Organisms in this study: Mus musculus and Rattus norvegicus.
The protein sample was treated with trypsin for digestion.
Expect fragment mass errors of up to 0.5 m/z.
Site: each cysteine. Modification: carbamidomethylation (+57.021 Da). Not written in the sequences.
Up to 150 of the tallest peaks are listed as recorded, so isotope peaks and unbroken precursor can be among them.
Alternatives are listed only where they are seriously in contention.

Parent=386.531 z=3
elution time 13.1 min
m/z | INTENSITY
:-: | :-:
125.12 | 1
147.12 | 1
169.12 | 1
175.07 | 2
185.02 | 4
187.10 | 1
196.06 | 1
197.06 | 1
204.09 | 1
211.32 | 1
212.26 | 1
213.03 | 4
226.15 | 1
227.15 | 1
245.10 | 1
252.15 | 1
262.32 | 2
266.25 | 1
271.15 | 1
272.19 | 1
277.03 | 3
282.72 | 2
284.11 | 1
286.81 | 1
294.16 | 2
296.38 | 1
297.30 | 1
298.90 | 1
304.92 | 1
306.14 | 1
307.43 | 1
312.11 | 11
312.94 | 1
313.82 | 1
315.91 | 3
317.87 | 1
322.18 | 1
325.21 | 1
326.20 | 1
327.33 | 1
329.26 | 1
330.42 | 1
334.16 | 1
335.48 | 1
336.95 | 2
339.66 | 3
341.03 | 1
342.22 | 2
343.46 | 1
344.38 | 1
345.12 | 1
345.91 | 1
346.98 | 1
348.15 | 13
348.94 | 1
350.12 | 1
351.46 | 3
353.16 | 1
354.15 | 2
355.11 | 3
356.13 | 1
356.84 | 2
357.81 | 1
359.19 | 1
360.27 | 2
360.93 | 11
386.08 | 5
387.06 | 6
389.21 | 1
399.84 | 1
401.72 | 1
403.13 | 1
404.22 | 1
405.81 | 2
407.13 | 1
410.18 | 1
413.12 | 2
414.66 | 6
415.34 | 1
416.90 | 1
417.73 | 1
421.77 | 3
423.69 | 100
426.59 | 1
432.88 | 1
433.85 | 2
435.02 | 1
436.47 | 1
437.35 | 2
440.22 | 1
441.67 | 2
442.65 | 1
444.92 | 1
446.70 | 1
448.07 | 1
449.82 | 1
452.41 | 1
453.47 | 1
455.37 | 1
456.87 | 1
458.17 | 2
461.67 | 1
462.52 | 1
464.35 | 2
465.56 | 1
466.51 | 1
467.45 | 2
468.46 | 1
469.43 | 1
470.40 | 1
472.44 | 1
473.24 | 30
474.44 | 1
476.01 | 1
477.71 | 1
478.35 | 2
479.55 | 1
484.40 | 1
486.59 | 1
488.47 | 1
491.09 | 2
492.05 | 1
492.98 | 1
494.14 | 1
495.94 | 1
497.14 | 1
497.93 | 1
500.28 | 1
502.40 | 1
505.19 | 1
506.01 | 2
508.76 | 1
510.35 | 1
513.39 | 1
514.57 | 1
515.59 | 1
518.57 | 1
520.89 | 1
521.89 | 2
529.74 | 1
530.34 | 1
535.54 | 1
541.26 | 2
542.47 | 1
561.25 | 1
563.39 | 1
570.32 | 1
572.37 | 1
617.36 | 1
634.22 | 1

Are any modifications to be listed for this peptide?
Negative.

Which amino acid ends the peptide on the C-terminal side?
Arginine [R].

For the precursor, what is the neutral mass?
1156.571 Da, where the mass equals 3 times (m/z − 1.00728).

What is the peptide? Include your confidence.
DPVPAHQTHR [firm]

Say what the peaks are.
m/z 185.02: a2
m/z 213.03: b2
m/z 312.11: y2 or b3
m/z 339.66: y5^2
m/z 348.15: y9^3
m/z 423.69: y7^2 or b8^2
m/z 473.24: y8^2
m/z 541.26: y4

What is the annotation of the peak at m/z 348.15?
The signal at m/z 348.15 corresponds to y9^3, namely the last 9 residues (PVPAHQTHR), charge 3+.